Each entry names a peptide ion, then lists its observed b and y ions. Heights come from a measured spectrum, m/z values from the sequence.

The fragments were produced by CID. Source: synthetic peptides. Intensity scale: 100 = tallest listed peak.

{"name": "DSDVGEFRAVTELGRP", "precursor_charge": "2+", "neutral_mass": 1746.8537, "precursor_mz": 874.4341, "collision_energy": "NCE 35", "mz": [272.172,318.093,329.193,417.162,442.277,474.183,489.220,571.320,573.325,589.278,603.226,637.846,653.799,666.357,672.367,710.341,715.891,738.852,750.294,771.436,773.405,816.902,816.921,842.473,906.395,977.432,998.574,1076.501,1145.643,1177.548,1306.591,1419.675,1476.697], "intensity": [1,1,1,1,8,1,1,1,17,4,1,1,1,1,4,1,100,1,1,3,5,58,58,8,2,1,1,2,1,1,8,1,1], "annotation": ["y2","b3","y3","b4","y4","b5","b9(2+)","y5","y10(2+)","b11(2+)","b6","y11(2+)","b12(2+)","y12(2+)","y6","b13(2+)","y13(2+)","b14(2+)","b7","y7","y14(2+)","b15(2+)","y15(2+)","y8","b8","b9","y9","b10","y10","b11","b12","b13","b14"]}

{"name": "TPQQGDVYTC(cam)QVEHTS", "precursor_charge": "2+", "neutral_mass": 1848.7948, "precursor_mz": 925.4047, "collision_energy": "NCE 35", "mz": [327.166,344.156,455.225,473.199,481.206,512.246,572.267,612.272,627.273,698.296,700.326,726.342,822.360,826.354,860.357,872.883,874.881,889.405,961.404,990.453,1124.468,1150.483,1223.536,1278.542,1338.563,1377.610,1395.584,1506.653,1523.643,1651.702], "intensity": [2,9,19,11,1,6,11,6,21,12,10,20,53,28,30,100,51,39,59,6,90,6,32,9,8,26,43,28,8,1], "annotation": ["b3","y3","b4","y4","y8(2+)","b5","y5","y10(2+)","b6","y12(2+)","y6","b7","b14(2+)","y14(2+)","y7","b15(2+)","y15(2+)","b8","y8","b9","y9","b10","y10","b11","y11","b12","y12","b13","y13","y14"]}

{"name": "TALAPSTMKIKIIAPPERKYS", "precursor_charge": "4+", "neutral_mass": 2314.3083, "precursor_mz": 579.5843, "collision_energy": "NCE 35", "mz": [173.092,185.108,199.108,228.122,260.473,269.113,277.158,286.176,292.824,316.503,354.198,357.213,381.558,390.206,391.892,397.208,419.253,434.591,438.732,451.244,454.266,472.285,474.251,480.627,507.786,512.978,514.984,530.793,541.298,545.328,553.309,558.664,587.335,588.343,592.346,621.357,628.376,640.376,642.346,651.382,677.387,682.352,683.075,684.918,707.924,720.436,737.429,738.761,773.386,779.405,817.489,837.492,876.457,882.010,888.016,901.481,931.532,947.495,960.061,980.058,1014.565,1015.577,1060.579,1142.660,1173.663], "intensity": [5,2,1,1,1,1,1,12,1,1,1,8,1,1,1,1,1,2,12,3,2,3,4,7,1,4,3,4,5,6,19,6,4,1,2,7,2,10,4,5,100,2,3,3,8,9,10,10,1,3,6,1,10,1,1,1,2,4,1,8,1,1,1,1,1], "annotation": ["b2","y4(3+)","y3(2+)","y5(3+)","y6(3+)","y2","y4(2+)","b3","y7(3+)","y8(3+)","y9(3+)","b4","b11(3+)","y6(2+)","y10(3+)","y3","b12(3+)","y11(3+)","y7(2+)","b9(2+)","b5","y12(3+)","y8(2+)","b14(3+)","b10(2+)","b15(3+)","y13(3+)","y9(2+)","b6","b16(3+)","y4","y14(3+)","y10(2+)","b17(3+)","y15(3+)","y16(3+)","b12(2+)","b18(3+)","b7","y11(2+)","y18(3+)","y5","b19(3+)","b13(2+)","y12(2+)","b14(2+)","b20(3+)","y20(3+)","b8","y6","b16(2+)","y14(2+)","y7","b17(2+)","y15(2+)","b9","y16(2+)","y8","b18(2+)","y17(2+)","b10","y18(2+)","y9","b11","y10"]}

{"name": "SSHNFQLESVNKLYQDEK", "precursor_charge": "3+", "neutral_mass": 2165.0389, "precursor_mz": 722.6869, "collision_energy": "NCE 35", "mz": [260.124,276.155,287.124,312.130,351.154,391.182,398.198,426.173,462.245,472.217,515.733,519.241,519.267,565.267,573.242,612.317,622.289,676.838,682.304,686.336,701.300,733.380,742.878,795.388,797.410,814.384,824.410,870.944,888.439,923.483,927.965,943.427,945.953,996.495,1010.474,1030.459,1037.526,1129.527,1136.595,1223.627,1243.570,1352.669,1371.665,1465.753,1484.749,1740.880], "intensity": [1,20,1,4,1,5,2,6,3,1,2,10,10,1,7,29,2,7,30,4,21,7,7,25,15,9,13,42,9,9,100,18,76,19,17,6,14,4,3,6,5,2,1,2,1,1], "annotation": ["y4(2+)","y2","b5(2+)","b3","b6(2+)","y3","y6(2+)","b4","y7(2+)","b8(2+)","b9(2+)","y4","y8(2+)","b10(2+)","b5","y10(2+)","b11(2+)","y11(2+)","y5","b12(2+)","b6","y12(2+)","b13(2+)","y6","y13(2+)","b7","b14(2+)","y14(2+)","b15(2+)","y7","y15(2+)","b8","b16(2+)","y16(2+)","b17(2+)","b9","y8","b10","y9","y10","b11","y11","b12","y12","b13","y14"]}

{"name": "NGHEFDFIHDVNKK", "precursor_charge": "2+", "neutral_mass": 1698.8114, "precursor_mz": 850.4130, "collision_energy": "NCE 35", "mz": [275.208,309.131,389.251,424.172,438.173,488.319,558.296,585.242,603.346,606.757,656.291,696.351,700.269,740.405,764.881,777.360,853.489,960.421,1000.557,1097.480,1115.584,1212.507,1262.653,1311.575,1391.695,1425.618,1553.713], "intensity": [5,8,8,6,13,28,9,9,18,14,25,11,34,44,100,71,2,26,53,48,35,35,36,21,14,7,14], "annotation": ["y2","b3","y3","b7(2+)","b4","y4","y9(2+)","b5","y5","b10(2+)","b11(2+)","y11(2+)","b6","y6","y12(2+)","b13(2+)","y7","b8","y8","b9","y9","b10","y10","b11","y11","b12","b13"]}

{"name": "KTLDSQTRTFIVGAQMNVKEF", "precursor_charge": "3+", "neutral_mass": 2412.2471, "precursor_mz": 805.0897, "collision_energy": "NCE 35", "mz": [230.150,273.150,295.129,343.234,384.191,423.224,448.221,458.261,465.754,512.250,516.278,522.292,589.812,618.326,636.335,646.354,673.352,695.888,724.399,742.384,759.917,767.376,774.399,820.435,823.947,870.959,889.467,895.434,930.500,934.988,946.488,966.471,978.504,996.023,1023.493,1031.548,1036.017,1092.560,1122.561,1124.591,1143.083,1178.616,1235.645,1291.700,1382.714,1390.769,1447.790,1483.761,1518.828,1639.862,1646.886,1777.927], "intensity": [1,1,2,1,1,11,3,9,2,2,3,6,8,1,7,28,3,40,12,3,24,8,7,2,26,3,18,5,3,4,36,7,37,100,20,1,10,33,11,17,84,5,3,4,1,4,1,1,1,1,1,1], "annotation": ["b2","b5(2+)","y2","b3","y6(2+)","y3","y7(2+)","b4","b8(2+)","y9(2+)","b9(2+)","y4","b10(2+)","y11(2+)","y5","b11(2+)","b6","b12(2+)","b13(2+)","y13(2+)","b14(2+)","y6","b7","y14(2+)","b15(2+)","y15(2+)","b16(2+)","y7","b8","y16(2+)","b17(2+)","y8","y17(2+)","b18(2+)","y9","b9","y18(2+)","y19(2+)","y10","b20(2+)","y20(2+)","b10","y11","b11","y12","b12","b13","y13","b14","y14","b15","b16"]}

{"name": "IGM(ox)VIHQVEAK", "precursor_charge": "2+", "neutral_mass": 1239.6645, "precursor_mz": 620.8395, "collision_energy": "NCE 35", "mz": [218.150,318.148,347.193,356.193,398.213,412.735,417.217,446.261,447.747,462.269,512.268,530.301,535.787,564.298,574.320,667.360,711.378,795.418,824.462,894.487,923.531,1023.529,1070.566,1094.566,1127.588], "intensity": [35,21,11,1,2,2,27,17,4,3,7,18,48,69,35,24,100,10,65,24,36,86,1,32,3], "annotation": ["y2","b3","y3","y6(2+)","b7(2+)","y7(2+)","b4","y4","b8(2+)","y8(2+)","b9(2+)","b5","y9(2+)","y10(2+)","y5","b6","y6","b7","y7","b8","y8","b9","y9","b10","y10"]}

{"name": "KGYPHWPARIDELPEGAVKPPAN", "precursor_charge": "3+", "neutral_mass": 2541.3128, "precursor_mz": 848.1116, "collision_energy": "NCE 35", "mz": [301.151,313.187,348.706,349.187,377.216,385.193,398.203,441.738,446.240,469.238,490.264,526.298,547.288,583.299,603.830,611.327,625.367,661.344,668.841,696.404,725.383,753.425,769.378,782.407,830.933,838.952,866.431,882.468,887.478,895.455,923.965,937.468,959.484,979.521,980.518,1009.018,1049.047,1073.066,1092.605,1093.569,1097.574,1121.592,1179.105,1205.637,1206.653,1207.616,1221.647,1321.680,1336.674,1449.758,1450.723,1563.807,1605.859,1660.859,1773.949,1789.902,1846.923,1917.961,1960.029], "intensity": [4,1,1,5,1,1,45,1,1,1,9,7,2,6,2,1,4,34,1,5,3,12,20,73,13,4,2,3,27,24,4,2,33,29,27,82,3,100,7,4,22,7,1,5,3,5,7,3,1,1,3,12,1,1,1,1,1,1,1], "annotation": ["y3","y6(2+)","y7(2+)","b3","y8(2+)","b6(2+)","y4","y9(2+)","b4","b8(2+)","y10(2+)","y5","b9(2+)","b5","b10(2+)","y12(2+)","y6","b11(2+)","y13(2+)","y7","y14(2+)","y8","b6","b13(2+)","b14(2+)","y16(2+)","b7","y9","y17(2+)","b15(2+)","b16(2+)","b8","b17(2+)","y10","y18(2+)","b18(2+)","y19(2+)","b19(2+)","y11","b9","y20(2+)","b20(2+)","y21(2+)","b22(2+)","b10","y22(2+)","y12","b11","y13","y14","b12","b13","y15","b14","y17","b15","b16","b17","y18"]}

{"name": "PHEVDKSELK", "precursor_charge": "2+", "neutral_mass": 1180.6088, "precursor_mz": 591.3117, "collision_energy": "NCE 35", "mz": [235.119,260.197,353.680,364.162,389.239,397.196,461.717,463.230,474.256,476.271,518.259,542.785,578.257,604.366,706.352,719.393,793.384,818.462,922.427,947.504,1035.510,1084.563], "intensity": [65,28,1,14,4,1,12,28,3,13,32,95,39,45,8,14,1,47,52,100,28,5], "annotation": ["b2","y2","b6(2+)","b3","y3","b7(2+)","b8(2+)","b4","y8(2+)","y4","b9(2+)","y9(2+)","b5","y5","b6","y6","b7","y7","b8","y8","b9","y9"]}

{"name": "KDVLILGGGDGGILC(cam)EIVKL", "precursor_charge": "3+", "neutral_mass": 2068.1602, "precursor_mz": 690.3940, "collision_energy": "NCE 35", "mz": [244.129,260.197,285.186,301.200,343.198,359.265,370.239,381.215,427.261,437.757,456.282,472.349,494.299,513.285,522.810,541.796,551.320,569.366,598.338,601.392,637.345,654.880,682.450,734.895,739.471,750.908,761.423,796.493,799.416,807.450,853.514,855.958,863.992,874.507,905.493,913.526,968.541,969.540,987.591,1025.563,1044.612,1082.584,1101.634,1195.668,1216.661,1273.682,1308.752,1330.703,1387.725,1468.783,1500.809,1597.825,1710.909,1809.978], "intensity": [1,5,1,1,1,3,1,1,1,4,1,1,1,1,1,5,1,7,15,3,2,4,3,3,1,4,6,1,6,2,2,17,1,12,100,3,5,33,1,1,1,4,1,3,1,1,1,1,1,1,1,1,1,1], "annotation": ["b2","y2","b5(2+)","y5(2+)","b3","y3","b7(2+)","y6(2+)","b9(2+)","y7(2+)","b4","y4","y8(2+)","b11(2+)","y9(2+)","b12(2+)","y10(2+)","b5","b13(2+)","y5","y12(2+)","b14(2+)","b6","b15(2+)","b7","y15(2+)","y6","b8","b16(2+)","y16(2+)","b9","b17(2+)","y17(2+)","y7","b18(2+)","y18(2+)","b10","b19(2+)","y8","b11","y9","b12","y10","b13","y11","y12","b14","y13","y14","b15","y15","b16","b17","b18"]}

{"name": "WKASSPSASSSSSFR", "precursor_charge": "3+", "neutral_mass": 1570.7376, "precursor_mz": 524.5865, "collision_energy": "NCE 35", "mz": [158.094,175.119,205.113,237.129,248.629,280.645,292.145,315.182,322.187,329.171,335.661,372.687,379.177,386.219,408.206,409.219,414.696,451.722,473.251,495.238,496.251,506.738,538.754,550.254,560.283,582.270,583.283,625.786,629.289,657.336,670.315,693.336,699.320,744.367,757.348,815.405,828.385,902.437,915.417,989.469,1012.469], "intensity": [1,5,1,1,1,1,2,10,11,4,11,11,20,3,35,36,11,80,10,50,73,96,26,6,11,18,100,12,13,2,71,6,6,13,47,20,4,9,1,1,1], "annotation": ["b2(2+)","y1","y3(2+)","b4(2+)","y4(2+)","b5(2+)","y5(2+)","b2","y2","b6(2+)","y6(2+)","b7(2+)","y7(2+)","b3","b8(2+)","y3","y8(2+)","b9(2+)","b4","b10(2+)","y4","y10(2+)","b11(2+)","y11(2+)","b5","b12(2+)","y5","b13(2+)","y13(2+)","b6","y6","y14(2+)","b14(2+)","b7","y7","b8","y8","b9","y9","b10","y10"]}